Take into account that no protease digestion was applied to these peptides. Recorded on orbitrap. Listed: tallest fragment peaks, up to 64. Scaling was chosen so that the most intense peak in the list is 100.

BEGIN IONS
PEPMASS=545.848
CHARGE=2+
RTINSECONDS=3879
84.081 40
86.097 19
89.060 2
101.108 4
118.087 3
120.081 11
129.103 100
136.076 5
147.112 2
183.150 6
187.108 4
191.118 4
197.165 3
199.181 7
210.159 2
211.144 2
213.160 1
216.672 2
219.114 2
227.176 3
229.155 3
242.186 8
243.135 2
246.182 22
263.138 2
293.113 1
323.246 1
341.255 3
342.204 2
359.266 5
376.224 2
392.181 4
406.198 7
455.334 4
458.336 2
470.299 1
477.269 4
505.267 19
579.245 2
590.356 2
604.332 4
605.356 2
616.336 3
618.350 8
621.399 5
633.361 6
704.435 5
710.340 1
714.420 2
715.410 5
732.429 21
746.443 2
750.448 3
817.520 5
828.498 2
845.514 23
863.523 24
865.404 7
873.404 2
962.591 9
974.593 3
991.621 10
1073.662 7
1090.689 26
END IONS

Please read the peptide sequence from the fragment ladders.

With m/z 545.848 and charge 2+, the precursor has a neutral mass of 1089.681 Da.

y ladder, read from the C-terminal end, beginning with water plus a proton (19.018):
y1 118.087: +99.069 = V
y2 246.182: +128.095 = K
y3 359.266: +113.084 = L/I
y4 458.336: +99.070 = V
y5 621.399: +163.063 = Y
y6 750.448: +129.049 = E
y7 863.523: +113.075 = L/I
y8 962.591: +99.068 = V
Intact peptide (MH+) less the final y ion: 128.10 = K

b series, read from the N-terminus, beginning at a proton (1.007):
b? 341.255: +340.248 = an unresolved gap
b? 470.299: +129.044 = E
b? 633.361: +163.062 = Y
b? 732.429: +99.068 = V
b? 845.514: +113.085 = L/I
From the final b ion to the full peptide (MH+, water subtracted): 227.16 = possibly K + V (order not shown)

Matched peptide: KVLEYVIKV. Calculated mass: 1089.680 Da. The masses do not tell L from I, so that choice is not read from the ladders.

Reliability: very strong
What each peak is: 84.08 -> imm K-NH3 | 86.10 -> imm L/I | 101.11 -> a_1 | 118.09 -> y_1 | 136.08 -> imm Y | 210.16 -> b_2-H2O | 211.14 -> b_2-NH3 | 229.16 -> y_2-NH3 | 246.18 -> y_2 | 323.25 -> b_3-H2O | 341.26 -> b_3 | 342.20 -> int VLE | 359.27 -> y_3 | 376.22 -> int YVI | 392.18 -> int EYV | 406.20 -> int LEY | 458.34 -> y_4 | 470.30 -> b_4 | 505.27 -> int VLEY | 616.34 -> b_5-NH3 | 621.40 -> y_5 | 633.36 -> b_5 | 704.44 -> a_6 | 714.42 -> b_6-H2O | 715.41 -> b_6-NH3 | 732.43 -> b_6 | 750.45 -> y_6 | 817.52 -> a_7 | 845.51 -> b_7 | 863.52 -> y_7 | 962.59 -> y_8 | 1090.69 -> prec